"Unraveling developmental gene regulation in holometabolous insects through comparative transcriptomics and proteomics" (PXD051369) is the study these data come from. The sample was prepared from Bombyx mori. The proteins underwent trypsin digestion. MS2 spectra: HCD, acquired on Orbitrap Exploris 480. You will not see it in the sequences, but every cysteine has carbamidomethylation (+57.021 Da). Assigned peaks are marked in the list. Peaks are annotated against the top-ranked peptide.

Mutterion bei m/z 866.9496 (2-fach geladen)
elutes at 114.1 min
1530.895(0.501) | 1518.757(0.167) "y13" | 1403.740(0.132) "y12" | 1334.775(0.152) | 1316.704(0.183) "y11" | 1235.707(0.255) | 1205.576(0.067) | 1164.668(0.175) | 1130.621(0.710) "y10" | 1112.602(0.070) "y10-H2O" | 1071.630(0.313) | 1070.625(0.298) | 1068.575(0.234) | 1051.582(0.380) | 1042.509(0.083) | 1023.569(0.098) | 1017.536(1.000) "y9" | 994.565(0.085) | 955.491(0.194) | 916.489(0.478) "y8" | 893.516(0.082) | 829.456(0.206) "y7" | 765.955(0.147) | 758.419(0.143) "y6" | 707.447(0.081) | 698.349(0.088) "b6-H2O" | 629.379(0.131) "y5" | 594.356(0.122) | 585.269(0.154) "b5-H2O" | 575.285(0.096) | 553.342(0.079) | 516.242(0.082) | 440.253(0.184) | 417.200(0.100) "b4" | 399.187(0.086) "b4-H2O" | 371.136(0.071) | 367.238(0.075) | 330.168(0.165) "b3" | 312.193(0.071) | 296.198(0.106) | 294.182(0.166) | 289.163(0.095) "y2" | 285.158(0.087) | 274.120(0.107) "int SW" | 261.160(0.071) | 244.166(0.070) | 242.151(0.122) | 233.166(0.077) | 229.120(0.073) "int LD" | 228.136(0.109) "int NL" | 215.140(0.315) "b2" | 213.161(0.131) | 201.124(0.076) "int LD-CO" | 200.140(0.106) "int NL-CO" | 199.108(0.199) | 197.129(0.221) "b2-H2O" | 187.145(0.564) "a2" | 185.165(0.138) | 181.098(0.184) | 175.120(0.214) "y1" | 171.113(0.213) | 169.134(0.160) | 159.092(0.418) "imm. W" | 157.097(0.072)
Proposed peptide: TLDSWLTSAENLLNR (99%)
Explained intensity: 52%
Bond coverage: 11 of 14
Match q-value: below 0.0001
Order taken from the database: T1-L2, N11-L13